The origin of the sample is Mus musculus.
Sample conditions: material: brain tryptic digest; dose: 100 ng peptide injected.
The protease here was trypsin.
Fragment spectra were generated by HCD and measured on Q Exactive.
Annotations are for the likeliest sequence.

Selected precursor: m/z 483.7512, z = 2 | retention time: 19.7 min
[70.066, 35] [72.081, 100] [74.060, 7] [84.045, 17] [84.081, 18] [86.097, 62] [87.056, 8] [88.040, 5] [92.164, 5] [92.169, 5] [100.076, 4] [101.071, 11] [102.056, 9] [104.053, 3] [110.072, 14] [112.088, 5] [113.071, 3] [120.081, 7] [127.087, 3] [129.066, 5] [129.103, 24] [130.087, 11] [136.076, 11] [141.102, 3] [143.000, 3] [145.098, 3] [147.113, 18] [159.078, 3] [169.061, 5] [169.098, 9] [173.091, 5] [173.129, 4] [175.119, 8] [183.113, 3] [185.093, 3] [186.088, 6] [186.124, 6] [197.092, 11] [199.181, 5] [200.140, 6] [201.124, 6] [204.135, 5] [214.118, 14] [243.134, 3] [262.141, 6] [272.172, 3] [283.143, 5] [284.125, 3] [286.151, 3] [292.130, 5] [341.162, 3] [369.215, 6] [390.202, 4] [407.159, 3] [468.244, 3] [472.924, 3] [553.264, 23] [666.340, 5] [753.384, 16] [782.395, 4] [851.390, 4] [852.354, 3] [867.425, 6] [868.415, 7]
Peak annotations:
147.113 → y1
262.141 → y2
390.202 → y3
553.264 → y4
666.340 → y5
753.384 → y6
867.425 → y7
214.118 → b2
129.103 → y1-18
130.087 → y1-17
197.092 → b2-17
283.143 → b3-18
284.125 → b3-17
186.124 → a2
173.129 → internal SI-28
183.113 → internal SI-18
201.124 → internal SI
292.130 → internal YQ
407.159 → internal YQD
72.081 → imm. V
84.045 → imm. Q-17
84.081 → imm. K-17
86.097 → imm. L/I
87.056 → imm. N
88.040 → imm. D
101.071 → imm. Q
136.076 → imm. Y
Matches:
* VNSIYQDK (very high, 99%)
Elemental formula: C42H67N11O15 | Error: +6.2 ppm | Backbone bonds with an ion: 7 of 7 | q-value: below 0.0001 | Source protein: Aggrecan core protein (Acan, Q61282) | Location: 96-103 | Organism: Mus musculus | Neutral mass: 965.488 Da